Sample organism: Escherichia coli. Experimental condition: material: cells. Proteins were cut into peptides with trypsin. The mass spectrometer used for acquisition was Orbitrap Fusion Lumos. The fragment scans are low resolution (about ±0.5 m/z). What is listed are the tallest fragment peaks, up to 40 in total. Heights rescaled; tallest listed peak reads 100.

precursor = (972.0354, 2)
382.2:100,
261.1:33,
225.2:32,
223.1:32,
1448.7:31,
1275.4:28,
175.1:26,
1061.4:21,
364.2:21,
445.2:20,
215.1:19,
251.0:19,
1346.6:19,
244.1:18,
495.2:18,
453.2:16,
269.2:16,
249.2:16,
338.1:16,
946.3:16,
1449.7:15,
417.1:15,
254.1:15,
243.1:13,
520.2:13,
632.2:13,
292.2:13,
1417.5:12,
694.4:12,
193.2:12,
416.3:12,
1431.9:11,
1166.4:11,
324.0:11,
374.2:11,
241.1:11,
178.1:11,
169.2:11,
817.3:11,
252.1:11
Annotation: {"243.1": "y2-H2O", "244.1": "y2-NH3", "261.1": "y2", "364.2": "b3-H2O", "374.2": "y3", "382.2": "b3", "445.2": "y4", "495.2": "b4", "632.2": "b5", "1448.7": "y13", "1449.7": "y13 isotope"}
Rank 1: LMHIHENRPGVLTALNK
ID confidence: 90%
PTMs: none | Formula: C85H143N27O23S | Calculated monoisotopic mass: 1942.0571 Da | Mass error: -0.4 ppm | Matched intensity: 38% | Bonds covered: 6 of 16 | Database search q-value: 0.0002 | Measured neutral mass: 1942.056 Da